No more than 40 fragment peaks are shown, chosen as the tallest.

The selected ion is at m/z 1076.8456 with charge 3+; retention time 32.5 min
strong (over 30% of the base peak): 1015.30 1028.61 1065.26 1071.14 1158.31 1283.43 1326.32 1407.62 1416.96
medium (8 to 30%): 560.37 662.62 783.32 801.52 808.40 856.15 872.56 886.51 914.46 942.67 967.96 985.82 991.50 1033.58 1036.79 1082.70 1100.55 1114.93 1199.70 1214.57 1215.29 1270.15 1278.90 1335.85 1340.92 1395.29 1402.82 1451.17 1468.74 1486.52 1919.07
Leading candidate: EQAGYDHLSVVSAQEYENRYESIYHLK 0.99
Modifications: none
Formula: C143H210N38O48
Precursor error: -0.3 ppm
Cleavages seen: 14 of 26
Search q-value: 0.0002
Observed mass: 3227.515 Da
Residues the ladder does not order: E1-Q2, G4-Y5, S12-Q14, E15-S22, H25-L26
Peak identities:
- y4, 560.37
- b7-H2O, 783.32
- b7, 801.52
- y21^3, 856.15
- y13^2, 872.56
- b8, 914.46
- y25^3, 991.50
- y16^2, 1015.30
- b26^3, 1028.61
- y17^2, 1065.26
- prec-H2O^3, 1071.14
- b10, 1100.55
- y18^2, 1114.93
- y19^2, 1158.31
- b11, 1199.70
- y20^2, 1214.57
- b22^2, 1278.90
- y21^2, 1283.43
- b23-H2O^2, 1326.32
- y22^2, 1340.92
- b24-H2O^2, 1407.62
- b24^2, 1416.96
- y24^2, 1451.17
- y25^2, 1486.52

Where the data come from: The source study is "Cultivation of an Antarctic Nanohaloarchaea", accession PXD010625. The digest was prepared with trypsin. Instrument | Orbitrap Fusion Lumos. MS2 resolution: low (0.5 m/z tolerance).